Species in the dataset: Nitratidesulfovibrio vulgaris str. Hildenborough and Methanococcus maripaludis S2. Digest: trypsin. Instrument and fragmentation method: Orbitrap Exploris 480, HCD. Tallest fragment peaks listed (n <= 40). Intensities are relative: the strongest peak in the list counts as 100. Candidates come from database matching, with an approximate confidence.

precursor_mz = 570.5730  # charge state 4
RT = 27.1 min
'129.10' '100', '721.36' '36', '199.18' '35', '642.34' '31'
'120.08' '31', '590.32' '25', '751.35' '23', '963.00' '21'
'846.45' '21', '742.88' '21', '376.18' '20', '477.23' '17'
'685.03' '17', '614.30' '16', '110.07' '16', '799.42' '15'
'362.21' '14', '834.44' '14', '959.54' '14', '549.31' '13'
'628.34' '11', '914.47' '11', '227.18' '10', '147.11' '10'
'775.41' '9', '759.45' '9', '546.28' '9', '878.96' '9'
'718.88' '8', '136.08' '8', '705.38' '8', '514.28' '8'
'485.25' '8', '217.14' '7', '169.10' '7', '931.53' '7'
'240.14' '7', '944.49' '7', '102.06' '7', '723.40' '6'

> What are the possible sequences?
LLKPAAFEKGDKFIMLDGSAK
Probability: 0.99

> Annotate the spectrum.
imm(E) = 102.06, imm(F) = 120.08, y1-18 = 129.10, y1 = 147.11, int. PA = 169.10, a2 = 199.18, b2 = 227.18, int. PAA = 240.14, y4 = 362.21, y5 = 477.23, y6 = 590.32, y18(3+) = 642.34, y19(3+) = 685.03, y13(2+) = 705.38, y7 = 721.36, y8 = 834.44, y16(2+) = 878.96, y17(2+) = 914.47, b17(2+) = 959.54, y18(2+) = 963.00

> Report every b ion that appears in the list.
b2 and b17.

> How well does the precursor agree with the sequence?
The expected m/z is 570.5672, making the error +10.2 ppm.